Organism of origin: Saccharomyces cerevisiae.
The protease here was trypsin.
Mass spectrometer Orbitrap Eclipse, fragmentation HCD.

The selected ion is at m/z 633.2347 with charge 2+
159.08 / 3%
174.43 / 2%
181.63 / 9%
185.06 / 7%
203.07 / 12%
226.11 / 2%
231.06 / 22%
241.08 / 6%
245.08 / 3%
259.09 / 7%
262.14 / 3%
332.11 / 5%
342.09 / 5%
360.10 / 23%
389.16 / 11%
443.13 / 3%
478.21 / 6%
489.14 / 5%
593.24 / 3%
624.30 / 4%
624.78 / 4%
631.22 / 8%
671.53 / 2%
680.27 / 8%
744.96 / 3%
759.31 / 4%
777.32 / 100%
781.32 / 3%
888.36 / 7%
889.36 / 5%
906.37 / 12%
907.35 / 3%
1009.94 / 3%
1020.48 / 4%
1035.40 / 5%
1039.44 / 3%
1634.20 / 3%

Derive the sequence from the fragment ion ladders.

A neutral mass of 1264.455 Da follows from the precursor at m/z 633.2347 with charge 2+.

The y ions, taken from the C-terminus, build up from water plus a proton (19.018):
y2 262.14: +243.12 = a mass that would fit D + K, or R + S
y4 478.21: +216.07 = a mass that would fit D + T, or E + S
y5 593.24: +115.03 = D
y6 680.27: +87.03 = S
y7 777.32: +97.05 = P
y8 906.37: +129.05 = E
y9 1035.40: +129.03 = E
Step from the final y ion to the whole peptide (MH+): 230.06 = a mass that would fit D + D

The b-ion series, read from the N-terminus, with a start of 1.007 (one proton):
b2 231.06: +230.05 = a mass that would fit D + D
b3 360.10: +129.04 = E
b4 489.14: +129.04 = E

Sequence with mass gaps: (230.05 Da)EEPSD(216.07 Da)(243.12 Da).

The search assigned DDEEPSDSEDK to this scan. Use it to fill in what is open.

230.05: DD, 230.054 by calculation
216.07: SE, 216.075 by calculation
243.12: DK, 243.122 by calculation
Total: 1264.458 Da calculated, 1264.455 Da from the precursor.

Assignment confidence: 99%
Identified fragments: 777.32: y7, 360.10: b3, 231.06: b2, 906.37: y8, 203.07: a2, 389.16: y7++, 680.27: y6, 631.22: internal PSDSED, 259.09: internal EE, 888.36: y8-H2O, 241.08: internal EE-H2O, 478.21: y4, 342.09: b3-H2O, 1035.40: y9, 332.11: a3, 489.14: b4, 759.31: y7-H2O, 262.14: y2, 245.08: internal DE, 593.24: y5